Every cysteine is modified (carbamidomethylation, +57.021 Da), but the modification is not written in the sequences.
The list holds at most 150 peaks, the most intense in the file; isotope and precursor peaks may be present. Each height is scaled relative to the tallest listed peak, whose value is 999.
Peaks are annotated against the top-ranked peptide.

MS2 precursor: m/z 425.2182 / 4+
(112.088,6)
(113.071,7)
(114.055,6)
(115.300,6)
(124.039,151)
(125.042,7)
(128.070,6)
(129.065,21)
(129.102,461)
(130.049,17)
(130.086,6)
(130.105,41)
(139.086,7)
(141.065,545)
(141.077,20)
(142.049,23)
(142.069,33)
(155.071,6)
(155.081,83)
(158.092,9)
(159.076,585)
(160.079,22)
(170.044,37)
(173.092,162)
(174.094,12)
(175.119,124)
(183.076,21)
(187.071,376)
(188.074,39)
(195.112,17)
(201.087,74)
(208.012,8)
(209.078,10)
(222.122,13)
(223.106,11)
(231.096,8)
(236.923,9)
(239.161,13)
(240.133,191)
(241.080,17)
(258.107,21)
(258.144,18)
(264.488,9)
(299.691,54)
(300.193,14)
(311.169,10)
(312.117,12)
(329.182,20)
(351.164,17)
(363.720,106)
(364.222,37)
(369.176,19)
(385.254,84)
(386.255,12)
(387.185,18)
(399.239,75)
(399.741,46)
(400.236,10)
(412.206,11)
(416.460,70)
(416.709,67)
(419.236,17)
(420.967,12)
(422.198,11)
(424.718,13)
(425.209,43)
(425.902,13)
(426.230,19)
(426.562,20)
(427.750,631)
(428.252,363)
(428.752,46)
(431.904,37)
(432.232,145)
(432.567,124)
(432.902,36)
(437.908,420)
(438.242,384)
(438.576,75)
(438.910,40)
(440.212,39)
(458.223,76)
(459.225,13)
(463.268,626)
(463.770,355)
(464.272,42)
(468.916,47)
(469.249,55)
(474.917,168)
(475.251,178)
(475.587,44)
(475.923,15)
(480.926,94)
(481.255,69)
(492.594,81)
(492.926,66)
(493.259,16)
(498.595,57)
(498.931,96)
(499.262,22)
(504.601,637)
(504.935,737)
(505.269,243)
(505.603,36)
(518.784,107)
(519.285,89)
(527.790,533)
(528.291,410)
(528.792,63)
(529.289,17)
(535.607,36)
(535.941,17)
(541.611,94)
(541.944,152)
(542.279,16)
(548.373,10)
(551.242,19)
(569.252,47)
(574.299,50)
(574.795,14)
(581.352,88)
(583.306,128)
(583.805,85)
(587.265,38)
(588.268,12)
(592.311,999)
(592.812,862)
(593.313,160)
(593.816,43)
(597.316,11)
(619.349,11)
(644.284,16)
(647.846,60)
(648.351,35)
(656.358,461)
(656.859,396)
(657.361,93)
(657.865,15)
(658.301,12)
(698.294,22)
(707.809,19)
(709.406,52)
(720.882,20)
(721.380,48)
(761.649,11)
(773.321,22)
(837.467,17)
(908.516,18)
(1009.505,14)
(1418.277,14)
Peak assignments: 592.311 is y11²⁺; 592.812 is y11²⁺+i; 504.935 is y14³⁺+i; 504.601 is y14³⁺; 427.750 is y8²⁺; 463.268 is y9²⁺; 159.076 is a2; 527.790 is y10²⁺; 656.358 is y12²⁺; 437.908 is y12³⁺; 528.291 is y10²⁺+i; 656.859 is y12²⁺+i; 438.242 is y12³⁺+i; 187.071 is b2; 428.252 is y8²⁺+i; 463.770 is y9²⁺+i; 505.269 is y14³⁺+2i; 240.133 is internal-EK-H2O; 173.092 is internal-EA-CO; 593.313 is y11²⁺+2i; 583.306 is y11-H2O²⁺; 175.119 is y1; 518.784 is y10-H2O²⁺; 363.720 is y6²⁺; 480.926 is y13³⁺; 657.361 is y12²⁺+2i; 519.285 is y10-H2O²⁺+i; 581.352 is y5-NH3; 583.805 is y11-H2O²⁺+i; 385.254 is y3; 458.223 is internal-EAEK; 399.239 is y7²⁺; 438.576 is y12³⁺+2i; 201.087 is internal-EA; 528.792 is y10²⁺+2i; 647.846 is y12-NH3²⁺; 299.691 is y5²⁺; 709.406 is y6-NH3; 428.752 is y8²⁺+2i; 399.741 is y7²⁺+i; 593.816 is y11²⁺+3i; 464.272 is y9²⁺+2i; 438.910 is y12³⁺+3i; 188.074 is b2+i; 364.222 is y6²⁺+i; 505.603 is y14³⁺+3i; 648.351 is y12-NH3²⁺+i; 773.321 is b7; 160.079 is a2+i; 129.065 is internal-AG; 258.107 is b3; 183.076 is internal-EA-H2O; 720.882 is y13²⁺; 329.182 is internal-AEK; 369.176 is internal-EKE-H2O; 387.185 is internal-EKE; 258.144 is internal-EK; 837.467 is y8-NH3; 419.236 is y8-NH3²⁺; 529.289 is y10²⁺+3i; 644.284 is b6; 657.865 is y12²⁺+3i; 300.193 is y5²⁺+i; 459.225 is internal-EAEK+i; 174.094 is internal-EA-CO+i; 420.967 is precursor-NH3⁴⁺; 386.255 is y3+i; 311.169 is internal-AEK-H2O; 158.092 is y1-NH3; 112.088 is Imm-R-NH3
Best hit: GEAEKEEAGAQGRPLR
Match probability: 99%
Also possible: n/a
Modifications: none; Calculated mass: 1696.8493 Da; Precursor mass error: -3.3 ppm; Explained intensity: 75%; Bonds covered: 12 of 15; Source protein: Phostensin (PPP1R18, Q6NYC8); Organism: Homo sapiens; Measured neutral mass: 1696.844 Da; Stretches of unproven order: G1-E2, G12-R13, P14-L15

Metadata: Sample species: Homo sapiens. Peptide fragmentation: HCD.